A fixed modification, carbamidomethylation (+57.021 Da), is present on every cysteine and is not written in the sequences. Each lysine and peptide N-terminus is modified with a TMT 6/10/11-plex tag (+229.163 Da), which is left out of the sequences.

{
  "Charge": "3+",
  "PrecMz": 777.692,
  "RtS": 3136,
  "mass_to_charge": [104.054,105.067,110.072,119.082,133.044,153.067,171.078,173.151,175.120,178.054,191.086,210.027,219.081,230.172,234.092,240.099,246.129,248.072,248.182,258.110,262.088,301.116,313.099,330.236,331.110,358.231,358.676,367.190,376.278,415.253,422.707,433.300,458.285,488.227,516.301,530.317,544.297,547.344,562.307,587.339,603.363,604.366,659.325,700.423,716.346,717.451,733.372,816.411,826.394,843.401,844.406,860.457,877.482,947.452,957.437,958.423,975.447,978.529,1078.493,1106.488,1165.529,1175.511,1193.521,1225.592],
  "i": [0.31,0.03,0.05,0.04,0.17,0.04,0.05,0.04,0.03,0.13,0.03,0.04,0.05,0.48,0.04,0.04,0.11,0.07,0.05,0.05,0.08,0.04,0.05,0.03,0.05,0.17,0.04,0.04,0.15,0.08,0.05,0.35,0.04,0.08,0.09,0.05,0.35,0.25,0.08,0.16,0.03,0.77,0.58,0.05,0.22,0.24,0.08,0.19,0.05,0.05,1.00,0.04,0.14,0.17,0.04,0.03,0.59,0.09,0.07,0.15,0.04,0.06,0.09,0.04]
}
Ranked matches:
#1 QGEN[Deamidated]GQMMSCTCLGNGK [secure, 99%]
Formula: C86[13C]8H157N25[15N]2O33S4; Share of listed intensity explained: 86%; Bonds covered: 16 of 16; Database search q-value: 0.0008; From protein: Fibronectin (FN1, P02751); Residues: 2358-2374; Neutral mass: 2330.054 Da
Explained peaks:
844.406 b6
604.366 y4
975.447 b7
659.325 b4
230.172 cleaved tag
433.300 y2
544.297 b3
104.054 imm(M)
547.344 y3
717.451 y5
716.346 b5
816.411 a6
358.231 b1
947.452 a7
133.044 imm(C(cam))
587.339 y4-NH3
1106.488 b8
376.278 y1
877.482 y6
1193.521 b9
516.301 a3
978.529 y7
262.088 CT internal
415.253 b2
248.072 SC internal
1078.493 a8
1175.511 b9-H2O
826.394 b6-H2O
219.081 MS internal
700.423 y5-NH3
530.317 y3-NH3
1225.592 y9
301.116 N[Deamidated]GQ internal
234.092 CT-CO internal
1165.529 a9
860.457 y6-NH3
957.437 b7-H2O
958.423 b7-NH3
330.236 a1
191.086 MS-CO internal

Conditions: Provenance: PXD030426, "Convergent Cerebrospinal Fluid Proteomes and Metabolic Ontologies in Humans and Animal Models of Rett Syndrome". The study covers Homo sapiens and Rattus norvegicus. The digestion used trypsin. Acquisition: HCD on Orbitrap Fusion Lumos.